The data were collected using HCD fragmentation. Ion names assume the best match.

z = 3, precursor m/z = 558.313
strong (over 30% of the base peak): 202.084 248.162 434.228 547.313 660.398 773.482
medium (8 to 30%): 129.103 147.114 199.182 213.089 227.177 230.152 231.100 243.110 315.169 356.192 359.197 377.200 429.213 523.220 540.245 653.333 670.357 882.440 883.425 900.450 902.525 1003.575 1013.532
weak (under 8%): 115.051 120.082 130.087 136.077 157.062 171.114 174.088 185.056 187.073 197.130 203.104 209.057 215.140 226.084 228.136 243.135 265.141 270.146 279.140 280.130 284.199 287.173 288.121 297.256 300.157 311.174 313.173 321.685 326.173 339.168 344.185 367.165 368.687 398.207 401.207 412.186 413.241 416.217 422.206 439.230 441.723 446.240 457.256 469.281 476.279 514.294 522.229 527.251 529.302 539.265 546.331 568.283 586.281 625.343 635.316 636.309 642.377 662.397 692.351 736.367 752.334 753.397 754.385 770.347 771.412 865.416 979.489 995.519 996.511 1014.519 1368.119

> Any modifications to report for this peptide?
Negative.

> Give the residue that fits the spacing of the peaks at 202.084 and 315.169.
Spacing 113.085 -> leucine or isoleucine (L/I), residue mass 113.084.

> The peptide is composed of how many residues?
Peptide length = 15 residues.

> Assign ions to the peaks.
y_1 +K 147.114, y_2 +T 248.162, y_4 +GE 434.228, y_5 +L 547.313, y_6 +I 660.398, y_7 +I 773.482, y_8 +E 902.525, y_9 +T 1003.575, b_2 +SN 202.084, b_3 +I 315.169, b_4 +N 429.213, b_6 +QI 670.357, b_7 +T 771.412, b_8 +E 900.450, b_9 +I 1013.532, y_1-H2O 129.103, y_1-NH3 130.087, y_2-H2O 230.152, y_3-H2O 359.197, y_4-H2O 416.217, y_5-H2O 529.302, b_2-NH3 185.056, b_4-NH3 412.186, b_5-H2O 539.265, b_5-NH3 540.245, b_6-NH3 653.333, b_7-H2O 753.397, b_7-NH3 754.385, b_8-H2O 882.440, b_8-NH3 883.425, b_9-H2O 995.519, b_9-NH3 996.511, a_2 174.088, a_3 287.173, int(LG) 171.114, int(GE) 187.073, int(IT-H2O) 197.130, int(II-CO) 199.182, int(TE-CO) 203.104, int(TE-H2O) 213.089, int(IT) 215.140, int(II) 227.177, int(NI) 228.136, int(TE) 231.100, int(NQ) 243.110, int(EI) 243.135, int(ILG) 284.199, int(GET) 288.121, int(LGE) 300.157, int(ITE-H2O) 326.173, int(ITE) 344.185, int(LGET) 401.207, int(ILGE) 413.241, int(INQI) 469.281

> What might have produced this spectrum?
#1 SNINQITEIILGETK, 99%

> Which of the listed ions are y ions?
y1, y2, y4, y5, y6, y7, y8 and y9.

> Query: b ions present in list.
b2, b3, b4, b6, b7, b8 and b9.

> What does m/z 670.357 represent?
m/z 670.357 is due to b_6, that is, the first 6 residues (SNINQI), charge 1+.